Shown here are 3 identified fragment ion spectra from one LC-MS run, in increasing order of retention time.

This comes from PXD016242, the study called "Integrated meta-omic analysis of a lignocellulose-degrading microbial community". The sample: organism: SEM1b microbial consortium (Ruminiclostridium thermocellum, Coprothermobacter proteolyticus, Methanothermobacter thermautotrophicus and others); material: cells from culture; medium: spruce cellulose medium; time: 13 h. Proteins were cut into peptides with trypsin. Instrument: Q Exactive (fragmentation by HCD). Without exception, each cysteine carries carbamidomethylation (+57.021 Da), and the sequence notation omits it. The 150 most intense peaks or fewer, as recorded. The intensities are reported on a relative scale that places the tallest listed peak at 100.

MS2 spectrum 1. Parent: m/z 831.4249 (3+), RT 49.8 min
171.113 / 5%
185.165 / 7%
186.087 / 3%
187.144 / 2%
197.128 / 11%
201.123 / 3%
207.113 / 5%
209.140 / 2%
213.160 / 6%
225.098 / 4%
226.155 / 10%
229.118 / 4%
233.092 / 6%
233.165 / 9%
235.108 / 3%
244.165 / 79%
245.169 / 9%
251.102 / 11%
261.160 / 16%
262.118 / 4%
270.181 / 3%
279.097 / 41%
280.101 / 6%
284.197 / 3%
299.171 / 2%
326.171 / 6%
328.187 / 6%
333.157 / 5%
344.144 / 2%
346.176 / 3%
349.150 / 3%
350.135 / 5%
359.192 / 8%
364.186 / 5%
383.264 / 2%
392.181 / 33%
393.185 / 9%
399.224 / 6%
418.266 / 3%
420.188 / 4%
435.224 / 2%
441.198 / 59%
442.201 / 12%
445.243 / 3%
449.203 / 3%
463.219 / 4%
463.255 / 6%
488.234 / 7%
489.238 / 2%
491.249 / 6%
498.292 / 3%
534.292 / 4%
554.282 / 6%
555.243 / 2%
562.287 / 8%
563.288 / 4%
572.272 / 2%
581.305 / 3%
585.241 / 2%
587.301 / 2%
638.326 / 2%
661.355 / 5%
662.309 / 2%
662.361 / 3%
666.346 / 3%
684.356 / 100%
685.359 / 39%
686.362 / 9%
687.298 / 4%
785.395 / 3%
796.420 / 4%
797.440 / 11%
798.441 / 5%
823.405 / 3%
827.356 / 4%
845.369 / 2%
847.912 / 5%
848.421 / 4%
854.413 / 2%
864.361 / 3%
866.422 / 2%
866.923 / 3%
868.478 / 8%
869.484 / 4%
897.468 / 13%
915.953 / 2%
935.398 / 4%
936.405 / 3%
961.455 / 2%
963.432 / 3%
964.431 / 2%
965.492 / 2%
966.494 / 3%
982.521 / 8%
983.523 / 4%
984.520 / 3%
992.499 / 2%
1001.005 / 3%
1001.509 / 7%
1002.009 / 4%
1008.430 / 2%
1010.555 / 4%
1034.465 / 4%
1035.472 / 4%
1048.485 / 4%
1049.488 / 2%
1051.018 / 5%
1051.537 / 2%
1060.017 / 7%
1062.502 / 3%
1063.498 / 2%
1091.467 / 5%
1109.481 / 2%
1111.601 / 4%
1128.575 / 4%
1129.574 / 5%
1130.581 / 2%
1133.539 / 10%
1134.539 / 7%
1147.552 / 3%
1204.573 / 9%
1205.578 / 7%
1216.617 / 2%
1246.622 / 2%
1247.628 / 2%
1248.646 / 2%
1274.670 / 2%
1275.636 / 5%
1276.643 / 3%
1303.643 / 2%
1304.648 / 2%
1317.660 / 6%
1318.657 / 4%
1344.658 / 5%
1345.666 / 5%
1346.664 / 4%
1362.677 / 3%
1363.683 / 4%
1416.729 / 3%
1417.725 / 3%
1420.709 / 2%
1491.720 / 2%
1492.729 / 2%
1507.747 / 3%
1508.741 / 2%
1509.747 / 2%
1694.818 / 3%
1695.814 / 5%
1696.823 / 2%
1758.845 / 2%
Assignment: YDLVAVVSHSGFSFNAIPVEDPK picked at isotope +1 0.99
Modifications: none; Explained intensity: 74%; Order not fixed by the main ion series: Y1-D2, S8-H9, P22-K23
What each peak is: 244.165 y2, 359.192 y3, 488.234 y4, 587.301 y5, 684.356 y6, 797.440 y7, 399.224 y7^2, 868.478 y8, 982.521 y9, 1216.617 y11, 1363.683 y12, 1420.709 y13, 1507.747 y14, 866.422 y16^2, 915.953 y17^2, 965.492 y18^2, 1001.005 y19^2, 279.097 b2, 392.181 b3, 491.249 b4, 562.287 b5, 661.355 b6, 1128.575 b11, 1275.636 b12, 638.326 b12^2, 1362.677 b13, 1509.747 b14, 1694.818 b16, 847.912 b16^2, 226.155 y2-18, 666.346 y6-18, 1345.666 y12-18, 992.499 y19-17^2, 1344.658 b13-18, 1491.720 b14-18, 251.102 a2, 364.186 a3, 463.255 a4, 534.292 a5, 171.113 int VA, 185.165 int LV-28, 186.087 int NA, 197.128 int PV, 201.123 int DL-28, 207.113 int FS-28, 213.160 int LV, 225.098 int SH, 229.118 int DL, 235.108 int FS, 262.118 int FN, 270.181 int VAV, 284.197 int LVA, 299.171 int NAI, 326.171 int PVE, 328.187 int DLV, 333.157 int FNA, 344.144 int VED, 349.150 int SFN, 383.264 int LVAV, 420.188 int SFNA, 441.198 int PVED, 245.169 y2 iso1, 280.101 b2 iso1, 393.185 b3 iso1, 442.201 int PVED iso1, 489.238 y4 iso1, 563.288 b5 iso1, 662.361 b6 iso1, 685.359 y6 iso1, 686.362 y6 iso2, 798.441 y7 iso1, 848.421 b16^2 iso1, 866.923 y16^2 iso1, 869.484 y8 iso1, 983.523 y9 iso1, 984.520 y9 iso2, 1001.509 y19^2 iso1, 1002.009 y19^2 iso2, 1129.574 b11 iso1, 1130.581 b11 iso2, 1276.643 b12 iso1, 1346.664 y12-18 iso1, 1492.729 b14-18 iso1, 1508.741 y14 iso1, 1695.814 b16 iso1, 1696.823 b16 iso2

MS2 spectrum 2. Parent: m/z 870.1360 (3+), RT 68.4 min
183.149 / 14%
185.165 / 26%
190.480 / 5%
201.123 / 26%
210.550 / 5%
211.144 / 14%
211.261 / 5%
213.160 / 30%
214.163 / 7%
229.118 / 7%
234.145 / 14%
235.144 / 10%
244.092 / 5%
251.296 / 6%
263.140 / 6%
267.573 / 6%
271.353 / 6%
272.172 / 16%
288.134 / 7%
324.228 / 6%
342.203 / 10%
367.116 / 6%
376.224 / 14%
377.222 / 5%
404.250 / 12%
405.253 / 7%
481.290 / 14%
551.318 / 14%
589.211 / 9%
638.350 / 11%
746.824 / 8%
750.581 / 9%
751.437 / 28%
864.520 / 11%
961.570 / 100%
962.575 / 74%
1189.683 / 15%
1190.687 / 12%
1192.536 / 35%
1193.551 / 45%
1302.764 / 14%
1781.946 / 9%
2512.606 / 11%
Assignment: IVYVTEEDNELIDLPILSFGISK picked at isotope +1 0.99
Modifications: none; Explained intensity: 77%; Order not fixed by the main ion series: I1-V2, V4-E10, D13-L14, G20-I21, S22-K23
What each peak is: 234.145 y2, 404.250 y4, 551.318 y5, 638.350 y6, 751.437 y7, 864.520 y8, 961.570 y9, 481.290 y9^2, 1189.683 y11, 1302.764 y12, 213.160 b2, 376.224 b3, 1192.536 b10, 185.165 a2, 183.149 int LP-28, 201.123 int VT, 211.144 int LP, 229.118 int ID, 235.144 int VY-28, 244.092 int NE, 263.140 int VY, 324.228 int LPI, 342.203 int LID, 214.163 b2 iso1, 405.253 y4 iso1, 962.575 y9 iso1, 1190.687 y11 iso1

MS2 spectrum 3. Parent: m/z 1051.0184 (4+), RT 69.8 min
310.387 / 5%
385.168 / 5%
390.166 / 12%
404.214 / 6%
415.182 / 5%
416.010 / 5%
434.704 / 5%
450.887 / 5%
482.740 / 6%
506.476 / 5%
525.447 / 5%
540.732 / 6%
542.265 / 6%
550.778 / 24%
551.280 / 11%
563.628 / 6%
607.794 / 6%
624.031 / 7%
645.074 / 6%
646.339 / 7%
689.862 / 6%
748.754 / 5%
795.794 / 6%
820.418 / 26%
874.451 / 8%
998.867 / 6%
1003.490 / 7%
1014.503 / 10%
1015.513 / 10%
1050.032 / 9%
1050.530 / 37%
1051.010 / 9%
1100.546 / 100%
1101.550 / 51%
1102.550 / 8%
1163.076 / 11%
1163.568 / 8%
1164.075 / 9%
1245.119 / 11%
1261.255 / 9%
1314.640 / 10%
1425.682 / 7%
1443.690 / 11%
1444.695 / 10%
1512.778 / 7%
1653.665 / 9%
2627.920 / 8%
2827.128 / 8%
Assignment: TDDFKELVHEIALQIAGM[+15.9949]APEYVAVEDVPEEVIEQEK picked at isotope +1 0.90
Modifications: oxidation on M18; Explained intensity: 63%; Order not fixed by the main ion series: T1-E10, I11-Q14, I15-M18, A19-E21, Y22-V25, D27-V28, E31-V32, I33-E34, Q35-K37
What each peak is: 404.214 y3, 646.339 y5, 874.451 y7, 1003.490 y8, 1100.546 y9, 550.778 y9^2, 1314.640 y11, 1443.690 y12, 607.794 b10^2, 820.418 b14^2, 1014.503 b18^2, 1163.076 b21^2, 542.265 y9-17^2, 1425.682 y12-18, 390.166 int PEY, 415.182 int AVED, 551.280 y9^2 iso1, 1101.550 y9 iso1, 1102.550 y9 iso2, 1163.568 b21^2 iso1, 1164.075 b21^2 iso2, 1444.695 y12 iso1